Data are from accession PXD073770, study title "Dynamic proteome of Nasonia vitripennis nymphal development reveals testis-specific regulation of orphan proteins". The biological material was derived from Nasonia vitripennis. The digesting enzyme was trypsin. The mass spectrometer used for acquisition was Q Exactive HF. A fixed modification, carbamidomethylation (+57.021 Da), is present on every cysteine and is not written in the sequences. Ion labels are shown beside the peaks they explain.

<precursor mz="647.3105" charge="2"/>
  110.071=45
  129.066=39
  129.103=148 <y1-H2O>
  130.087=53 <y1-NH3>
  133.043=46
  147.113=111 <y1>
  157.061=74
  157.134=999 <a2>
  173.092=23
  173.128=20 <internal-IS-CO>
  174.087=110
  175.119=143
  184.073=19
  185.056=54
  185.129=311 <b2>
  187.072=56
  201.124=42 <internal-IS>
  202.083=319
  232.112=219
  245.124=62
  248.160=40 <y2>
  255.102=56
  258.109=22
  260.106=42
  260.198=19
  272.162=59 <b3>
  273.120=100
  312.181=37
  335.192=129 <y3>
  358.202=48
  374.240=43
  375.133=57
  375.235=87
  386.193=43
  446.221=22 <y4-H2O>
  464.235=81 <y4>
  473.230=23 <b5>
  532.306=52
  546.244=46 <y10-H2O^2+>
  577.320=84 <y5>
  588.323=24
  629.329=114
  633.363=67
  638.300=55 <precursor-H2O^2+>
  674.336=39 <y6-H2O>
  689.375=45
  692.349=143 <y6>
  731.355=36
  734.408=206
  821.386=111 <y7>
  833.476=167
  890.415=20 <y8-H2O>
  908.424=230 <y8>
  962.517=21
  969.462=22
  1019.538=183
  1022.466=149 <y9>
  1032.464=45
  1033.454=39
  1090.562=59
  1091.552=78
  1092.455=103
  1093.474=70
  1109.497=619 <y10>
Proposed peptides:
- AISNSEDLESTK, probability 99%
Modifications: none
Molecular formula: C52H88N14O24
Monoisotopic mass: 1292.6096 Da
Precursor error: -2.4 ppm
Share of listed intensity explained: 53%
Protein match: Armadillo segment polarity protein (100119214, A0A7M7QX19)
Observed mass: 1292.606 Da
Stretches of unproven order: A1-I2
Another precursor seems to contribute: NSAGEVTTSANLK, charge 2, m/z 646.33; its peaks: b2 202.083, y2 260.198, b3 273.120, y3 374.240, y5 532.306, y7 734.408, y8 833.476, y9 962.517, y10 1019.538, b11 1032.464